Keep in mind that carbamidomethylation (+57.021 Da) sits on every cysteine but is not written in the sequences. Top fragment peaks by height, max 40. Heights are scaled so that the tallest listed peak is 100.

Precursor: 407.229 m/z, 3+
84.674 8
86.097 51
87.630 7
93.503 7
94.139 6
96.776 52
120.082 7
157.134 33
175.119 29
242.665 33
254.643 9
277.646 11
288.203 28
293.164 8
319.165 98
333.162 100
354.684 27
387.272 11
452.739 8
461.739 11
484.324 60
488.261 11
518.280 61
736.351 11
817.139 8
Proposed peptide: AILSLEAPVLR and a calcium ion in place of two protons (+37.947 Da), position not fixed by the fragments
How sure: high
Source protein: Pyruvate dehydrogenase E1 component subunit beta (pdhB, P21882)
Species: Bacillus subtilis
Fragment matches: 86.097 = Imm-L/I | 157.134 = a2+ | 175.119 = y1+ | 242.665 = y4++ | 288.203 = y2+ | 387.272 = y3+ | 461.739 = y8++ | 484.324 = y4+ | 518.280 = y9++ | 736.351 = b7+

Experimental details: Species listed for the study: Escherichia coli and Bacillus subtilis subsp. subtilis 6051-HGW. The sample: strain: ATCC 6051; material: cells; medium: Bacillus minimal medium with glucose; treatment: glucose-2-13C labeling; dose: 0% 13C2 glucose (natural abundance). The protease used was trypsin. For these measurements the instrument was Q Exactive Plus and fragmentation was done by HCD.